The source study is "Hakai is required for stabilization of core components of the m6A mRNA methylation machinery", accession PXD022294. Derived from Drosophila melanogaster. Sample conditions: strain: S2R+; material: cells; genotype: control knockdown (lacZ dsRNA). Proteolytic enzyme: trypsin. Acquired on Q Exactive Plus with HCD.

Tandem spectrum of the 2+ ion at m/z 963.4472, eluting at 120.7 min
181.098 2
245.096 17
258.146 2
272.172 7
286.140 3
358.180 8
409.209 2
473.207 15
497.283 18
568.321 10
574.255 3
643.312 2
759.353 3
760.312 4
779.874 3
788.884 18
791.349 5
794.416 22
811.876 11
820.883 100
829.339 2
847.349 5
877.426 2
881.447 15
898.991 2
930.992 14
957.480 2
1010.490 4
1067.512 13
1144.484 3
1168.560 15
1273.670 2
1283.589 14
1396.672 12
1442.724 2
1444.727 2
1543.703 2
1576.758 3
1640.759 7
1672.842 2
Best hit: DGIPM(+15.99)LDTGESPEAPQPR - 99%
PTMs: oxidation on M5 | Precursor mass error: -2.0 ppm | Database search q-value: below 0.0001 | Measured neutral mass: 1924.880 Da | Order not fixed by the main ion series: D1-G2, P12-E13, P15-Q16, P17-R18
Fragment ions: 245.096 int(PM(+15.99)); 258.146 a3; 272.172 y2; 286.140 b3; 358.180 int(IPM(+15.99)); 473.207 int(PM(+15.99)LD); 497.283 y4; 568.321 y5; 574.255 int(PM(+15.99)LDT); 643.312 b6; 788.884 y15-CH4SO++; 794.416 y7; 811.876 y15-H2O++; 820.883 y15++; 877.426 y16++; 881.447 y8; 1010.490 y9; 1067.512 y10; 1168.560 y11; 1283.589 y12; 1396.672 y13; 1543.703 y14; 1576.758 y15-CH4SO; 1640.759 y15